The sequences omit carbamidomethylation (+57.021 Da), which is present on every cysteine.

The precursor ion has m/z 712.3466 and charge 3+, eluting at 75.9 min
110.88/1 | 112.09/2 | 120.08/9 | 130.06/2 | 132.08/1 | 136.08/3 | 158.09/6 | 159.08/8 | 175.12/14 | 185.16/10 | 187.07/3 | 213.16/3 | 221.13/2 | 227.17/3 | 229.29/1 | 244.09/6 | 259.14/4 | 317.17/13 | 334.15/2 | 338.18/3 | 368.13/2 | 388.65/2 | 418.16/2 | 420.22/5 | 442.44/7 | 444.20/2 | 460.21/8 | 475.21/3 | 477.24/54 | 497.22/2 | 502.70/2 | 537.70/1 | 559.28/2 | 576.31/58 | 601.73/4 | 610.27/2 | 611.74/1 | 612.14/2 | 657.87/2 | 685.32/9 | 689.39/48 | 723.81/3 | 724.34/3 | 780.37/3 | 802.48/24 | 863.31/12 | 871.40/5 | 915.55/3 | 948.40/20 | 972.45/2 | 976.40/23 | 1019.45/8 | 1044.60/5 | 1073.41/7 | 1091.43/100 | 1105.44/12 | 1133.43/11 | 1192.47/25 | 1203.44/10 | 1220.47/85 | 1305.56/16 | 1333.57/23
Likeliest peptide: DAGLEPNQIDEILLVGGSTR with a calcium ion in place of two protons (+37.947 Da) (unlocalised) (90%)
Protein match: Chaperone protein DnaK (dnaK, A0AA87TFF2) | Location: 319-338
Marked peaks:
- 1091.43: b10
- 1220.47: b11
- 576.31: y6
- 477.24: y5
- 689.39: y7
- 1192.47: a11
- 802.48: y8
- 976.40: b9
- 1333.57: b12
- 948.40: a9
- 1305.56: a12
- 175.12: y1
- 863.31: b8
- 185.16: internal LV-CO
- 1203.44: b11-NH3
- 460.21: y5-NH3
- 159.08: a2
- 1073.41: b10-H2O
- 244.09: b3
- 158.09: y1-NH3
- 420.22: y4
- 1044.60: y10
- 259.14: y2-NH3
- 213.16: internal LV
- 187.07: b2
- 227.17: internal IL
- 915.55: y9
- 559.28: y6-NH3
- 112.09: R-NH3 immonium

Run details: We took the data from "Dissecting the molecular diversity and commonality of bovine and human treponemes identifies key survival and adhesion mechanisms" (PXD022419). Recorded for this sample: material: cell pellet. Digested with trypsin. Source instrument: Q Exactive.